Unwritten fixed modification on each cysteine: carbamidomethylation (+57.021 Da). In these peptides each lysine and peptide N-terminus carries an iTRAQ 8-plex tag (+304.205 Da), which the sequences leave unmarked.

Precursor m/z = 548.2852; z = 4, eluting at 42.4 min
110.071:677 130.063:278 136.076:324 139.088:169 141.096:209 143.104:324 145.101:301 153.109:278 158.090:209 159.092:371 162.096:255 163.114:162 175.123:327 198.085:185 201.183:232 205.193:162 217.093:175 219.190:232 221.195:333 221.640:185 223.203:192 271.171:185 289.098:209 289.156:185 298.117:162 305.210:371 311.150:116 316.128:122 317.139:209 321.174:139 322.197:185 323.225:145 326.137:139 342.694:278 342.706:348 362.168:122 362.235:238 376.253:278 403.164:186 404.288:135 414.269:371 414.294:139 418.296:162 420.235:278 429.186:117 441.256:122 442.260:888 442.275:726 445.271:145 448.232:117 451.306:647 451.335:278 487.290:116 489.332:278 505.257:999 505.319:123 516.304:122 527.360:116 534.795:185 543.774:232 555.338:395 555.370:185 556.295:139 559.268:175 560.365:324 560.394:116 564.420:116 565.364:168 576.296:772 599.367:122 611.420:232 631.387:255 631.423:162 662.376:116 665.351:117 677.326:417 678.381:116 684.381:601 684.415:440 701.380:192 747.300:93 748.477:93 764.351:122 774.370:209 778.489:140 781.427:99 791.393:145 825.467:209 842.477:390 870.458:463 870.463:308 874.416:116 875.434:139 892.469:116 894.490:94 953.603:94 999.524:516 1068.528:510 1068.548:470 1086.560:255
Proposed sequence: HIEWESVLTNTAGCLR, probability 99%
Modified residues: only the fixed ones; Mass error: -4.1 ppm; Bonds covered: 9 of 15; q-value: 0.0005; Protein match: Catenin delta 1 (CTNND1, A0ABI8A0H2); Protein's organism: Felis catus; Stretches of unproven order: I2-E3, V7-T9, N10-T11, C14-R16
Labelled peaks: 505.26 y4 | 576.30 y5 | 442.28 b1 | 110.07 imm. H | 999.52 b5 | 1068.55 b6-H2O | 159.09 imm. W | 414.27 a1 | 342.71 b3^2 | 870.46 b4 | 1086.56 b6 | 543.77 b6^2 | 158.09 y1-NH3 | 289.10 int AGC | 774.37 y7-NH3 | 403.16 int WES | 221.64 b1^2 | 559.27 y5-NH3 | 791.39 y7 | 448.23 y3 | 874.42 y8-H2O | 527.36 a2

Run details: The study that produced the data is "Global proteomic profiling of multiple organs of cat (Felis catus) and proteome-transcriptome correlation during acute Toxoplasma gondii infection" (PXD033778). Sampled organism(s): Felis catus. The proteins underwent trypsin digestion. The instrument used was TripleTOF 5600.